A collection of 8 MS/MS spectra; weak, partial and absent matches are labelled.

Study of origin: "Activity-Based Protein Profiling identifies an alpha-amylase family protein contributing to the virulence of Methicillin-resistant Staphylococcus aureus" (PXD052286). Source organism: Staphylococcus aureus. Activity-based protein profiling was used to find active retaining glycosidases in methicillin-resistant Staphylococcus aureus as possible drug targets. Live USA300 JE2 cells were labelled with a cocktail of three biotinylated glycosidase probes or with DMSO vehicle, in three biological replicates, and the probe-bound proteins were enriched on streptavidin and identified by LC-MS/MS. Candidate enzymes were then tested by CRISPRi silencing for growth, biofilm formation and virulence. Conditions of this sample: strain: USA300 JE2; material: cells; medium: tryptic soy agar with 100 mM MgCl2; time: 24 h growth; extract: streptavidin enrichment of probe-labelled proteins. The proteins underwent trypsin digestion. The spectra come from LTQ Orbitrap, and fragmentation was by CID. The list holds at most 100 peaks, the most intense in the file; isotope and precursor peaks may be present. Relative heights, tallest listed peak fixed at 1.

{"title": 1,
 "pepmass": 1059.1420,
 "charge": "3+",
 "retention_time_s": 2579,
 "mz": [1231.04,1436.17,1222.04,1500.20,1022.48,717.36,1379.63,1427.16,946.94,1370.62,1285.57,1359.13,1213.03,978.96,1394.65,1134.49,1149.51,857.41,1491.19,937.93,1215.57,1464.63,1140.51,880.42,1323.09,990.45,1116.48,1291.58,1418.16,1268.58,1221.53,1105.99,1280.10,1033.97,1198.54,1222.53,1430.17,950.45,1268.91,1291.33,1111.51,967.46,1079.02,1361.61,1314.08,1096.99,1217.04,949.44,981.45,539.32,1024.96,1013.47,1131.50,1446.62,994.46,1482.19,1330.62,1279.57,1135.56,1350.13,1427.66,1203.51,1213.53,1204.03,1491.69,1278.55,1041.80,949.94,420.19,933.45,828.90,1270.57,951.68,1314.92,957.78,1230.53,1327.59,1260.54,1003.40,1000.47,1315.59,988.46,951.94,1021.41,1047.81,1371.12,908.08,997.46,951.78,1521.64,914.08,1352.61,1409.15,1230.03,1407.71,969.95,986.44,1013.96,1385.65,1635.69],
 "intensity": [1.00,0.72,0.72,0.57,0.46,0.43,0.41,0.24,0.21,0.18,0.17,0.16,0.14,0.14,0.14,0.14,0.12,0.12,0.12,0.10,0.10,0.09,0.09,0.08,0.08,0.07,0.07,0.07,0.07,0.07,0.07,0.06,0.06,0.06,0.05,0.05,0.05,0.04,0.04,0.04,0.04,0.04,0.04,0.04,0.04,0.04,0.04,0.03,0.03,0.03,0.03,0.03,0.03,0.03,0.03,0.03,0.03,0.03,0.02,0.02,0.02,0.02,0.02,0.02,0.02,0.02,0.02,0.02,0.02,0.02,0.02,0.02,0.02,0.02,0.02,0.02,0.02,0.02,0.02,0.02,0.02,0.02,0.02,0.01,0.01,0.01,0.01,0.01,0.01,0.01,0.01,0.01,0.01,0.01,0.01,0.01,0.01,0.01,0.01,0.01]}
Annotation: -
Assignment: unknown

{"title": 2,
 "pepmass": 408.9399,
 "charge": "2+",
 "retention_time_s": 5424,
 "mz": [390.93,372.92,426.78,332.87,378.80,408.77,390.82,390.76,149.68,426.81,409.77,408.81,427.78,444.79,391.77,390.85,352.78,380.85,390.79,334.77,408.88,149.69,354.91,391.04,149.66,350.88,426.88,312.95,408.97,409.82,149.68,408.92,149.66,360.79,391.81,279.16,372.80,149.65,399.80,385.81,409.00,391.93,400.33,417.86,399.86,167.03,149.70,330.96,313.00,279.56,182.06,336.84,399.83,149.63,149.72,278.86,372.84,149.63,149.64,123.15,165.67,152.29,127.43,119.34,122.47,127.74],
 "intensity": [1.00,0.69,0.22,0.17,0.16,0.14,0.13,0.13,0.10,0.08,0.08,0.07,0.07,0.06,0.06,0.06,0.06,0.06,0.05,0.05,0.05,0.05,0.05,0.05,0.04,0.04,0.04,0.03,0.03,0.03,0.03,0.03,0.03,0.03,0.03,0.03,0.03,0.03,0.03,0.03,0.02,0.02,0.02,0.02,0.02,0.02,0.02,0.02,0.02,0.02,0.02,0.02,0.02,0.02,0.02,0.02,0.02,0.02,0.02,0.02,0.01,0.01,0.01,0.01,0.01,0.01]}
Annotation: -
Assignment: no peptide assigned

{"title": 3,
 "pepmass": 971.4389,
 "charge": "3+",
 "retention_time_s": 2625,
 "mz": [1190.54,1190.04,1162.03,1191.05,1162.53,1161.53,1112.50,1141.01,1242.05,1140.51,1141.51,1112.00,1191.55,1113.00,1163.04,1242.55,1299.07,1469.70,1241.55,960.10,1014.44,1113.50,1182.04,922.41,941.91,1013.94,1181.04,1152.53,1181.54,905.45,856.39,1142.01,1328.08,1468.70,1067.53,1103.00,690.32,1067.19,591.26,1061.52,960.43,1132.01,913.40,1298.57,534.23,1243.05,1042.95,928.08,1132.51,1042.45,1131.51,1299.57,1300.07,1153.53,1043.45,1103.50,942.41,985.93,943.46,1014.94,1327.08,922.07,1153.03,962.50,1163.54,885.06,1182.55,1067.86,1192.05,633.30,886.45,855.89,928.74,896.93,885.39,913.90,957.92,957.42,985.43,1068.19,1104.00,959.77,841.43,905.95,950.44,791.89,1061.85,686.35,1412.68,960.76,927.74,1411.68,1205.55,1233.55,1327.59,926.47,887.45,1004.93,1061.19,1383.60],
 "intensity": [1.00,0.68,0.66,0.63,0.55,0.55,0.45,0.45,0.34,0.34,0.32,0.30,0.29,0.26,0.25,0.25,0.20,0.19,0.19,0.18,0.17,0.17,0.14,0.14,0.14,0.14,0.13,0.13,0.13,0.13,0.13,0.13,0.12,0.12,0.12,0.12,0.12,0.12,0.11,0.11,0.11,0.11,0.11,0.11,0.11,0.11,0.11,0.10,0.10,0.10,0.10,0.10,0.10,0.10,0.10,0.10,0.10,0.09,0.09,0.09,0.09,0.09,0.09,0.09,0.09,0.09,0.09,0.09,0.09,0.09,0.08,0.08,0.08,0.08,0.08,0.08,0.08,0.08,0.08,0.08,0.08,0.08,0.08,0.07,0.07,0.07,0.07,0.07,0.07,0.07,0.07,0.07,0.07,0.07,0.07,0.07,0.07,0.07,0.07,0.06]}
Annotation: -
Assignment: no peptide assigned

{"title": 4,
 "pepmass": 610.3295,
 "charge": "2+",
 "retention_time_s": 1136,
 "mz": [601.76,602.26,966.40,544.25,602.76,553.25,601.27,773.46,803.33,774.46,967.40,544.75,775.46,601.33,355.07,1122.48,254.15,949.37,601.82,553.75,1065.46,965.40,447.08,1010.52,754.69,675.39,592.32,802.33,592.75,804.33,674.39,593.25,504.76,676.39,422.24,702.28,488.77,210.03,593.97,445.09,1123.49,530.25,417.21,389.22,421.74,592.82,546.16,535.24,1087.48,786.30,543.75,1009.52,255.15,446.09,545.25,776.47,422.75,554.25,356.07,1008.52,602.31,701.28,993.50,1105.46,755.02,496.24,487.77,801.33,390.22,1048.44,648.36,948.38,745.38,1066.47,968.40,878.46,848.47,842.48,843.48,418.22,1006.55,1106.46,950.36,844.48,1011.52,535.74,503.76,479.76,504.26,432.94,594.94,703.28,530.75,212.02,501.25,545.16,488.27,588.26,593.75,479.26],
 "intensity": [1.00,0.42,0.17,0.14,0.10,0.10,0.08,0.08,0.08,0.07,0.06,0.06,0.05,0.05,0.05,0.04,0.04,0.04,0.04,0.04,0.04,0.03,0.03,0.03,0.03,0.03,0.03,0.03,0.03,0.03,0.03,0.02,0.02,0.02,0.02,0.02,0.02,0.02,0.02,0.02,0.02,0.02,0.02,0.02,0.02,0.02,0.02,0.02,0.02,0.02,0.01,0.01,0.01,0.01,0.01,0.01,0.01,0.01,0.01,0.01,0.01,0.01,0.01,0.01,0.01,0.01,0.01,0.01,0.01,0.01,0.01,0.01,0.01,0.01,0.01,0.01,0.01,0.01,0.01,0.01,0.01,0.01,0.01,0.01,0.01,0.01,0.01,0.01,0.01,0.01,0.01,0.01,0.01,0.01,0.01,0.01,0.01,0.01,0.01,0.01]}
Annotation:
601.33  precursor-H2O++
601.82  precursor-NH3++
648.36  y6+
848.47  y8+
1006.55  y10+
Assignment: VNGTTVTELGTK
Assignment confidence: uncertain, 55%

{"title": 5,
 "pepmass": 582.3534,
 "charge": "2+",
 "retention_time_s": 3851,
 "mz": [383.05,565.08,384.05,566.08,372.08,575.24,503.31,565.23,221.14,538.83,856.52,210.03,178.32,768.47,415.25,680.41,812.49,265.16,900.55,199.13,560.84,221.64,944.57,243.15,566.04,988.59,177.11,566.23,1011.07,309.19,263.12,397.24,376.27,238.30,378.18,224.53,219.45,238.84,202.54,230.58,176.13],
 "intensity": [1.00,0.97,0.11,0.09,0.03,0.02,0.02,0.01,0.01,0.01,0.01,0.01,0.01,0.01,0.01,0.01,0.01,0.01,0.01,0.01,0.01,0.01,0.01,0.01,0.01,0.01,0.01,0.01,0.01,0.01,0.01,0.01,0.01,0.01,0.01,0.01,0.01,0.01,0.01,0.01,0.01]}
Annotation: -
Assignment: no reliable match

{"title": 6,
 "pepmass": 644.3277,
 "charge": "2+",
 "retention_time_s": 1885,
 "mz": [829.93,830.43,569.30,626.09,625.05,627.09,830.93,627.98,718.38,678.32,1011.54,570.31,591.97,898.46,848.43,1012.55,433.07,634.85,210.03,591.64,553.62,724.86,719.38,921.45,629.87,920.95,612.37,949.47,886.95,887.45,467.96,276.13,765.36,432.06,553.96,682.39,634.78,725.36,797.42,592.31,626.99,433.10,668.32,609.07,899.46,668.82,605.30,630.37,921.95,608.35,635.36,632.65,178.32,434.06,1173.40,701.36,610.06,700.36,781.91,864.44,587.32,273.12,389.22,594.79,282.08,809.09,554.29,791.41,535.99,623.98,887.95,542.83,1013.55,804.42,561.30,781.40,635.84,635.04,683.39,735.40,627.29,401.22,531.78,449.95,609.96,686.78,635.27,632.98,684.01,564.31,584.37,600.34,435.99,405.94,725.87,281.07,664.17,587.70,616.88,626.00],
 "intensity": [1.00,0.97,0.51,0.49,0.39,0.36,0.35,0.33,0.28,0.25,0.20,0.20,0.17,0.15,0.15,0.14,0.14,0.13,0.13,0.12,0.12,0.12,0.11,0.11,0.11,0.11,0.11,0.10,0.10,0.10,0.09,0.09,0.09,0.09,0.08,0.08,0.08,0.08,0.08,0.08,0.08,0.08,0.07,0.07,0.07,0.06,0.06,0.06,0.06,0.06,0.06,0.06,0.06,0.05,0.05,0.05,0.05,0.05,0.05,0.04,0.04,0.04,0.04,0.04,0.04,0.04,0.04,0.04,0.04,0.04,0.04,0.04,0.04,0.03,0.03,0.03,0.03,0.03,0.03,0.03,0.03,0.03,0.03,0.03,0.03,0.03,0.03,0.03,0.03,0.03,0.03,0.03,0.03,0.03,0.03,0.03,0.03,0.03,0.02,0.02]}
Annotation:
592.31  b5-H2O+
678.32  y6+
765.36  y7+
864.44  y8+
Assignment: LYFVSESDISK
Assignment confidence: uncertain, 40%

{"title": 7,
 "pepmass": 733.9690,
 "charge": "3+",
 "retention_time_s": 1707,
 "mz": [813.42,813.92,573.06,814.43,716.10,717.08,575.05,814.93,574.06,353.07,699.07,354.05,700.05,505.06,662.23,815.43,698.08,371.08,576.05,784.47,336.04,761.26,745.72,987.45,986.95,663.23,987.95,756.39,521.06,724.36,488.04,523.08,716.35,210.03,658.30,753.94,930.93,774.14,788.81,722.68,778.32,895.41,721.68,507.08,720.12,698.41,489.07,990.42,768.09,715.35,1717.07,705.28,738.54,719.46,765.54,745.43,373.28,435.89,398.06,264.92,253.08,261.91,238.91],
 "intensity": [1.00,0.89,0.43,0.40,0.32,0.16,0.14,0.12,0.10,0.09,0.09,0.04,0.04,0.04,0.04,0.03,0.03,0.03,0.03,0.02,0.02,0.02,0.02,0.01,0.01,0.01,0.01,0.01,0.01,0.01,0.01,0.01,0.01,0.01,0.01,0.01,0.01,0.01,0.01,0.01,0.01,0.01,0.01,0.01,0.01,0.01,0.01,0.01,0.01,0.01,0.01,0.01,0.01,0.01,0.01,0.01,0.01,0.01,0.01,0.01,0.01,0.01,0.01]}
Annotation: -
Assignment: unassigned

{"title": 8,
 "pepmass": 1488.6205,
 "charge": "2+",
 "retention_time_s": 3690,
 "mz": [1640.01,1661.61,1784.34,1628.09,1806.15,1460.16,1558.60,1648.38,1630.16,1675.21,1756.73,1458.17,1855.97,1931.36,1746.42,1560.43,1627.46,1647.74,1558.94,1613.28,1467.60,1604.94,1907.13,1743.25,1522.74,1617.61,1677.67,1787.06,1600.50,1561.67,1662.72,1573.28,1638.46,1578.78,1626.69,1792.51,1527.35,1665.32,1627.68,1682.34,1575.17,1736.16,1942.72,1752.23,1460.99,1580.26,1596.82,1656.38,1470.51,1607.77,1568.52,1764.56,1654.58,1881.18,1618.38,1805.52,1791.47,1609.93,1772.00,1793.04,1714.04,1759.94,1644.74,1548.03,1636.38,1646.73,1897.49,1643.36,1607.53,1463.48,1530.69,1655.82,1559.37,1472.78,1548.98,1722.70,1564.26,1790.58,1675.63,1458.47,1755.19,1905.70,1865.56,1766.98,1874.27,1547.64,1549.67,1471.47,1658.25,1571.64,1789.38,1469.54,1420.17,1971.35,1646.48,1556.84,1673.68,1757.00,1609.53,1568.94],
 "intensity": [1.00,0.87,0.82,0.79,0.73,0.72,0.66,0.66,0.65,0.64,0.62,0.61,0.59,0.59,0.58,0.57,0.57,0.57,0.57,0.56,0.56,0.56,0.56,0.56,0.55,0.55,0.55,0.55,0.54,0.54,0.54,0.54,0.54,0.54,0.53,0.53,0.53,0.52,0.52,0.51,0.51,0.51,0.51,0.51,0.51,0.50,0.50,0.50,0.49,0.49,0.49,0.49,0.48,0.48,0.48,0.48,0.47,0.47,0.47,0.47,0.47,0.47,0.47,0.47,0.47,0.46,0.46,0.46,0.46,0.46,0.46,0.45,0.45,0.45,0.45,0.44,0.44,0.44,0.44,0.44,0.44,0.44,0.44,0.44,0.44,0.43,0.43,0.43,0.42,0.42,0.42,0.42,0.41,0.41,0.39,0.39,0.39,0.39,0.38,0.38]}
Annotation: -
Assignment: none found